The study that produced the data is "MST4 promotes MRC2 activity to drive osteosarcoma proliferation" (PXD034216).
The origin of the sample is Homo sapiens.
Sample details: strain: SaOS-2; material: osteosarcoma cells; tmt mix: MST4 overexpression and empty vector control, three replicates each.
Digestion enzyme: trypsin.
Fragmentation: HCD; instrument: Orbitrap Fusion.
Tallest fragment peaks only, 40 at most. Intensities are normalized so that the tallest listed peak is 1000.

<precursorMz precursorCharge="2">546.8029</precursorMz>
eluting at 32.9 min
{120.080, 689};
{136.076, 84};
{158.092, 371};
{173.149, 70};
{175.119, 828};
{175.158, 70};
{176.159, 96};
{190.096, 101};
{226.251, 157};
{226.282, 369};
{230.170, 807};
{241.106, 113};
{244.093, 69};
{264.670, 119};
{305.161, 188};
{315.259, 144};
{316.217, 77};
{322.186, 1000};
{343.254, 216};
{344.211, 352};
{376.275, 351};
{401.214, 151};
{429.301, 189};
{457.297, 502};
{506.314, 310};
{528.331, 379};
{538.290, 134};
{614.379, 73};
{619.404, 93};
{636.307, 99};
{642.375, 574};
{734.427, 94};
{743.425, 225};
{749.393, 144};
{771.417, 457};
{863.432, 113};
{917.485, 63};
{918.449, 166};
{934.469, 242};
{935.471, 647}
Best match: (+229.16)-NLANEFR
Match confidence: firm
Modified residues: a TMT 6/10/11-plex tag on the N-terminus
Calculated monoisotopic mass: 1091.5926 Da
Explained intensity: 66%
Bond coverage: 6 of 6
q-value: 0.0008
Source protein: EEF1A lysine methyltransferase 1 (EEF1AKMT1, Q8WVE0)
Taxon: Homo sapiens
Measured neutral mass: 1091.591 Da
Order taken from the database: none
Fragment assignments: 322.186 = y2, 175.119 = y1, 230.170 = cleaved tag, 120.080 = F immonium, 642.375 = b4, 457.297 = b2, 771.417 = b5, 528.331 = b3, 158.092 = y1-NH3, 344.211 = b1, 743.425 = a5, 429.301 = a2, 305.161 = y2-NH3, 749.393 = y6, 538.290 = p-NH3^2, 636.307 = y5, 316.217 = a1, 614.379 = a4, 244.093 = internal-NE